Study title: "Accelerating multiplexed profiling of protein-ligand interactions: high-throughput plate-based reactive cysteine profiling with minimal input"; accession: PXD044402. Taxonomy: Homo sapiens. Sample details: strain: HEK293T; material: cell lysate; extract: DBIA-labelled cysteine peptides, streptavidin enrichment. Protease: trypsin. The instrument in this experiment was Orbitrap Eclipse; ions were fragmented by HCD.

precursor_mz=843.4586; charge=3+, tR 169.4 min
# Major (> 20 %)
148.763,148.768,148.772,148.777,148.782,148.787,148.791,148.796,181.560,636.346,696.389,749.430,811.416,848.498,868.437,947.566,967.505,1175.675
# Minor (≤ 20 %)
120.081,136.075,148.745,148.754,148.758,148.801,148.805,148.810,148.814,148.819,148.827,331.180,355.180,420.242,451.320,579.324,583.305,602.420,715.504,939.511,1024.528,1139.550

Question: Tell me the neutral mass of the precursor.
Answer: 2527.354 Da, where the mass equals 3 times (m/z − 1.00728).

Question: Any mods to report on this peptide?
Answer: Modified: yes (a TMTpro tag on the N-terminus).

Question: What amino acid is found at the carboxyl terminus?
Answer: R = arginine.

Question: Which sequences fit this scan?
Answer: (+304.21)-DYLDGVGDTLDLVVIGAYLGR 99%

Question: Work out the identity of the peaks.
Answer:
  136.08 imm(Y)
  420.24 b1
  579.32 y5
  583.31 b2
  636.35 y6
  696.39 b3
  749.43 y7
  811.42 b4
  848.50 y8
  868.44 b5
  939.51 a6
  947.57 y9
  967.51 b6
  1024.53 b7
  1139.55 b8
  1175.68 y11

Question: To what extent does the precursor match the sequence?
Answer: That is an error of +1.8 ppm, since the calculated m/z is 843.4571.

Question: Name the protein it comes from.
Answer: DNA ligase 1 (LIG1, P18858), residues 748 to 768.

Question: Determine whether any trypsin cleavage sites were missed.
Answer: Zero missed sites.

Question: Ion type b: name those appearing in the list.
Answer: b1, b2, b3, b4, b5, b6, b7 and b8.